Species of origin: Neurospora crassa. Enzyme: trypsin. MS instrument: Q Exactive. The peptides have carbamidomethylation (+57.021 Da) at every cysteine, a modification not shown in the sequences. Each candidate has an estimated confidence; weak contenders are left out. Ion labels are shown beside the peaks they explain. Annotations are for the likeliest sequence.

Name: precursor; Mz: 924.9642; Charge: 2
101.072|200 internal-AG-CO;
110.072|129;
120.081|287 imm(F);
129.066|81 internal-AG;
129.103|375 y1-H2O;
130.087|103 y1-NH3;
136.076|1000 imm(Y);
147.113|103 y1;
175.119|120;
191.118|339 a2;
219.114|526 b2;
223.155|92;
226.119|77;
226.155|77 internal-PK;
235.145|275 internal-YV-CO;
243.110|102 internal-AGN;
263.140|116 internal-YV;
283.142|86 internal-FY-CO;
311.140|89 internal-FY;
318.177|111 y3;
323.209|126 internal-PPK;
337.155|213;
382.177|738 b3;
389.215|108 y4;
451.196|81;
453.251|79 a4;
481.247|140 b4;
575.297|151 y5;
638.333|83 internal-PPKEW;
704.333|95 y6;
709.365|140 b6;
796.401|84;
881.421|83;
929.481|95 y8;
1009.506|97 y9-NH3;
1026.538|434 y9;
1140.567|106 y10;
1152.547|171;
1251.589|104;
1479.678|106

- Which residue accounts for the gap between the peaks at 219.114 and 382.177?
  For a gap of 163.063, the match is tyrosine (Y), with residue mass 163.063.

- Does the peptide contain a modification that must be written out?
  Modifications to report: none.

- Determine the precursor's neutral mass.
  Result 1847.914 Da; calc: (m/z − 1.00728) × 2.

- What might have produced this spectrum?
  AFYVLDNPPKEWAGNK
Match confidence: almost certain

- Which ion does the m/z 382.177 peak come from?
  You are looking at b3 at m/z 382.177, which corresponds to the first 3 residues (AFY), charge 1+.

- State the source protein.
  NADH-cytochrome b5 reductase 2 (mcr-1, Q7SFY2), residues 264 to 279.

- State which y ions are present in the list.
  y1, y3, y4, y5, y6, y8, y9 and y10.